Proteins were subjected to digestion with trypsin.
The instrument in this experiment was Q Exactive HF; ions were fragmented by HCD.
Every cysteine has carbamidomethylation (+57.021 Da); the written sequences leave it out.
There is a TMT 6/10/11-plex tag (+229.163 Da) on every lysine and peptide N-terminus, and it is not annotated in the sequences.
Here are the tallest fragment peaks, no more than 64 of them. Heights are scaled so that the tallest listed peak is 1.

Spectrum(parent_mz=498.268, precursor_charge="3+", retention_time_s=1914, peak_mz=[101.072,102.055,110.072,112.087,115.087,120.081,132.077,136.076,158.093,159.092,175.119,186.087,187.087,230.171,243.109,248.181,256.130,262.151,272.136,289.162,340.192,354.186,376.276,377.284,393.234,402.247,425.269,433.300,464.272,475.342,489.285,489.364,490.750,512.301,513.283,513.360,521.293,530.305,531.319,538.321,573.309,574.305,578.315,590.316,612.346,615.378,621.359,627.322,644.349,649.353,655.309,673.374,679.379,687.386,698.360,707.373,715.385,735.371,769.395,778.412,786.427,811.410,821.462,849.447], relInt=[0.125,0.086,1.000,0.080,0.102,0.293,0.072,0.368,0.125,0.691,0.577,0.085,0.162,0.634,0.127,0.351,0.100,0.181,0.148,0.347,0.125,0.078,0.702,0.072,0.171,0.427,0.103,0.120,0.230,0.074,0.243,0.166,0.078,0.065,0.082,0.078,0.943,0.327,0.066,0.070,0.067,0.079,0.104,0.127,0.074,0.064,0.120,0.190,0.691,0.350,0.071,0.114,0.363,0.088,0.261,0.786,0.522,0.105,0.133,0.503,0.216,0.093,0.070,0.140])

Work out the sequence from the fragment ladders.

The precursor ion at m/z 498.268 carries charge 3+, so its neutral mass is 1491.782 Da.

Start at 19.018 (water plus a proton) and follow the y series from the C-terminus:
y1 175.119: +156.101 = R
y2 289.162: +114.043 = N
y3 402.247: +113.085 = L/I
y4 530.305: +128.058 = Q
y5 644.349: +114.044 = N
y6 715.385: +71.036 = A
y7 786.427: +71.042 = A
Delta (MH+ - last y): 706.36 = a gap, not read here

b ladder (N-terminus first), start = proton (1.007):
b1 393.234: +392.227 = Y with the terminal +229.16
b2 464.272: +71.038 = A
b3 521.293: +57.021 = G
b4 707.373: +186.080 = W
b5 778.412: +71.039 = A
b6 849.447: +71.035 = A

Matched to YAGWAANQINR, 1491.779 Da calc. The ladders do not distinguish L from I.

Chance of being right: 99%
Peak identities: 521.293: b3, 707.373: b4, 644.349: y5, 159.092: W immonium, 230.171: cleaved tag, 175.119: y1, 715.385: y6, 778.412: b5, 402.247: y3, 136.076: Y immonium, 679.379: a4, 289.162: y2, 530.305: y4, 698.360: y6-17, 464.272: b2, 786.427: y7, 627.322: y5-17, 393.234: b1, 272.136: y2-17, 849.447: b6, 769.395: y7-17, 243.109: internal NQ, 101.072: Q immonium, 158.093: y1-17, 186.087: internal AN, 513.283: y4-17, 112.087: R-17 immonium